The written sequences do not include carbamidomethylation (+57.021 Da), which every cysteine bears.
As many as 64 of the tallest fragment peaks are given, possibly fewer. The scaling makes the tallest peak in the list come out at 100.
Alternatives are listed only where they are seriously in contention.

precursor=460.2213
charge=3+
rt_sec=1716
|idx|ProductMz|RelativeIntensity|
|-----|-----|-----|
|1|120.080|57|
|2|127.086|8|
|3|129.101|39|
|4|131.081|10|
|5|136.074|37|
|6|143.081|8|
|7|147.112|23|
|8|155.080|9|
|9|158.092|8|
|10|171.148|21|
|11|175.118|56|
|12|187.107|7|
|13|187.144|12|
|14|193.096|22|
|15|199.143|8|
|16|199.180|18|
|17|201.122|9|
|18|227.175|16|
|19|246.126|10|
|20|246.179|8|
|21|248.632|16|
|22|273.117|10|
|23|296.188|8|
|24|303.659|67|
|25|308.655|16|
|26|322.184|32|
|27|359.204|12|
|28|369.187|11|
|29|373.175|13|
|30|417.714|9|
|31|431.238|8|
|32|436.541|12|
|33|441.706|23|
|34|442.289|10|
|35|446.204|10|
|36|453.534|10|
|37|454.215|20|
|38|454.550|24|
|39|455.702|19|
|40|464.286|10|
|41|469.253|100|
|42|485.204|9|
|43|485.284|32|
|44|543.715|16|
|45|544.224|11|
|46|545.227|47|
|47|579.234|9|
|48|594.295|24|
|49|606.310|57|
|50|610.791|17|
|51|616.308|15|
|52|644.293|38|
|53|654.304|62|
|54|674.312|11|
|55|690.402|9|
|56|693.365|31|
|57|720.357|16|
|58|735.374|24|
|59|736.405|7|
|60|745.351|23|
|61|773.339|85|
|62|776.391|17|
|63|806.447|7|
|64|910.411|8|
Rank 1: ASDRDVEHFFR
Confidence: 99%
Modifications: none; Elemental formula: C60H87N19O19; Theoretical neutral mass: 1377.6426 Da; Cleavages seen: 9 of 10; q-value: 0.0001; Source protein: Probable splicing factor, arginine/serine-rich 2 (rsp-2, Q23120); Protein positions: 13-23; Observed mass: 1377.642 Da; Residues whose order the peaks leave open: R4-D5
Peak annotations: [(175.12, "y1"), (322.18, "y2"), (469.25, "y3"), (606.31, "y4"), (303.66, "y4^2+"), (417.71, "y6^2+"), (369.19, "y8^3+"), (610.79, "y9^2+"), (654.30, "y10^2+"), (436.54, "y10^3+"), (545.23, "b5"), (273.12, "b5^2+"), (644.29, "b6"), (773.34, "b7"), (455.70, "b8^2+"), (158.09, "y1-NH3"), (131.08, "a2"), (454.22, "prec-H2O^3+"), (120.08, "Imm-F"), (454.55, "prec-H2O^3+ isotope")]

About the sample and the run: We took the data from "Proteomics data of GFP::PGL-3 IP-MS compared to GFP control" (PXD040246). Taxon: Caenorhabditis elegans. Sample details: material: embryos; treatment: heat stress (26 °C); extract: GFP-Trap immunoprecipitation. The digestion used trypsin. Instrument and fragmentation method: Orbitrap Exploris 480, HCD.